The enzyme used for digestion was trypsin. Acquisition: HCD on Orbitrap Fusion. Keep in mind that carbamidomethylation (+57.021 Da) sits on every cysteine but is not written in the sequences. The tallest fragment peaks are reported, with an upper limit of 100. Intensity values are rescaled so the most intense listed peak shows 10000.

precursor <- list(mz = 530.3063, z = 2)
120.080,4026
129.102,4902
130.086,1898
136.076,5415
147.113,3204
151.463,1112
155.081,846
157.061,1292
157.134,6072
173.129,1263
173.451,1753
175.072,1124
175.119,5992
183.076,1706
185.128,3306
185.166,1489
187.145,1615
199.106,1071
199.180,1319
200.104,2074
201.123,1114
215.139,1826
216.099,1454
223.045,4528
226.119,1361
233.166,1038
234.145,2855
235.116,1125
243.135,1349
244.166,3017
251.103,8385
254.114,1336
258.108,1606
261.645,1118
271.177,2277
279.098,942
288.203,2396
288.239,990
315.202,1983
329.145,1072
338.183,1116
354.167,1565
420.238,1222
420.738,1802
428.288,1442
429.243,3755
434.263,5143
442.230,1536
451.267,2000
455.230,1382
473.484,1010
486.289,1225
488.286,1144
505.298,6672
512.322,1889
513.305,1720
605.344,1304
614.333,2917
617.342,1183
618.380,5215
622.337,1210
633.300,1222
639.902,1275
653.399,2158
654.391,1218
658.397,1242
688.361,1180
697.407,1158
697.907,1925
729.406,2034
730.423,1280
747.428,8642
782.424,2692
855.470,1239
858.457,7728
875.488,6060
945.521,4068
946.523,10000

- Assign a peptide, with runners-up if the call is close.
  IAQEIASLSK
Reliability: firm, 99%

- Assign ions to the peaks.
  {"946.523": "y9", "747.428": "y7", "858.457": "y8-NH3", "505.298": "y5", "157.134": "a2", "875.488": "y8", "618.380": "y6", "434.263": "y4", "129.102": "y1-H2O", "429.243": "y8-H2O++", "185.128": "b2", "147.113": "y1", "234.145": "y2", "729.406": "y7-H2O", "130.086": "y1-NH3", "442.230": "b4", "329.145": "int AQE"}

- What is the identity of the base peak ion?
  The m/z 946.523 peak is y9, meaning the last 9 residues (AQEIASLSK), charge 1+.

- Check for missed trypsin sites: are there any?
  None present.

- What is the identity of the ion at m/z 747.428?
  The ion observed at m/z 747.428 is y7. It represents the last 7 residues (EIASLSK), charge 1+.

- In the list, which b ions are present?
  b2 and b4.